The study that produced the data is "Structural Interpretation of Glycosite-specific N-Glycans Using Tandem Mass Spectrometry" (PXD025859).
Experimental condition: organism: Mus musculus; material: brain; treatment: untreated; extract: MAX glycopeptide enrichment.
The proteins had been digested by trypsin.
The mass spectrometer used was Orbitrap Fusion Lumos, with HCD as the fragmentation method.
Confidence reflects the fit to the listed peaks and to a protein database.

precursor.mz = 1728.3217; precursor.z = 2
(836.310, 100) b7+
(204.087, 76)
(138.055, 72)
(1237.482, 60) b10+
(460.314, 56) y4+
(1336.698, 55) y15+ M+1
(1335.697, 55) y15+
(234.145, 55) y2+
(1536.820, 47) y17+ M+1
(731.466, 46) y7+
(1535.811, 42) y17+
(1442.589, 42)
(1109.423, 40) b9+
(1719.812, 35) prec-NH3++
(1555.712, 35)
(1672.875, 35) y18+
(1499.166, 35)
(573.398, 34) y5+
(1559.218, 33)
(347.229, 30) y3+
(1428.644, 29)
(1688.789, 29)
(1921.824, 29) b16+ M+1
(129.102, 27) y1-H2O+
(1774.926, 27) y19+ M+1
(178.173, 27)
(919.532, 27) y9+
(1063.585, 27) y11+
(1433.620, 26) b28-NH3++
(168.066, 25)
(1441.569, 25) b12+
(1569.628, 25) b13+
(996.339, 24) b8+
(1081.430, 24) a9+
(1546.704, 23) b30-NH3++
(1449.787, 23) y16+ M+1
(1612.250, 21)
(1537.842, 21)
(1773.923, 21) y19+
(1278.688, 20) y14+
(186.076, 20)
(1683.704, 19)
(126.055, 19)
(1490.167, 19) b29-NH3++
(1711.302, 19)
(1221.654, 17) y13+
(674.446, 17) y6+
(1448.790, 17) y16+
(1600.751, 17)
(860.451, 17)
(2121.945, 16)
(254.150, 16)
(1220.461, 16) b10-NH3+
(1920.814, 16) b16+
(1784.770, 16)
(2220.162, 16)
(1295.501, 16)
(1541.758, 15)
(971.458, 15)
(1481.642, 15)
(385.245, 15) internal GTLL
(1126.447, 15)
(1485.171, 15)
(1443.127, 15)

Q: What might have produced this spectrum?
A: KESESC(+57.02)DC(+57.02)LQGFQLTHSLGGGTGSGMGTLLISK
How sure: very strong, 99%